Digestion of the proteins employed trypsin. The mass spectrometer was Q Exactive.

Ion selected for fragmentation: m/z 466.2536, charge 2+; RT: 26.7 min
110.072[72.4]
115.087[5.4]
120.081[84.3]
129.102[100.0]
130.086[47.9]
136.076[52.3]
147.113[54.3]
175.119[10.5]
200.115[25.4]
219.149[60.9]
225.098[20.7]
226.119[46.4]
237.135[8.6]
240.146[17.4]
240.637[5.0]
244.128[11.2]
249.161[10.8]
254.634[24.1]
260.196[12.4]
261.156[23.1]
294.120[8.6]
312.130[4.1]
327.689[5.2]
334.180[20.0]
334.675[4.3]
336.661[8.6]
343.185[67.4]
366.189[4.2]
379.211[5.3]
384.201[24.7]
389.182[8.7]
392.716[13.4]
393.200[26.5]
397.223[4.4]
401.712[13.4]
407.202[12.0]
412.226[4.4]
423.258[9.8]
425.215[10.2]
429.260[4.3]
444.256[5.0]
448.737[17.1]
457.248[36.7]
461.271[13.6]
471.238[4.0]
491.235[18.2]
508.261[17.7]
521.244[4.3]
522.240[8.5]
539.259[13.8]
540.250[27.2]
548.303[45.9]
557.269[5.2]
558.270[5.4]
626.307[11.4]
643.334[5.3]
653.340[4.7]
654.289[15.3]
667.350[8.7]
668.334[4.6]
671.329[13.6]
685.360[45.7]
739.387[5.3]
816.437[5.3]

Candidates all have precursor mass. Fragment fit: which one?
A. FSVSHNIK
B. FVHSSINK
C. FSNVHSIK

Option B.

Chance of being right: 99%
Fragment matches:
imm. H: 110.07
imm. F: 120.08
y1-18: 129.10
y1-17: 130.09
y1: 147.11
a2: 219.15
int HS: 225.10
int VH: 237.14
y2-17: 244.13
y2: 261.16
int HSS-18: 294.12
int HSS: 312.13
y6-18^2: 334.18
y6-17^2: 334.68
y6^2: 343.19
b3-18: 366.19
b3: 384.20
y7^2: 392.72
b7^2: 393.20
int HSSI: 425.22
prec-18^2: 457.25
y4: 461.27
b4: 471.24
b5-18: 540.25
y5: 548.30
b5: 558.27
b6-18: 653.34
y6-18: 667.35
y6-17: 668.33
y6: 685.36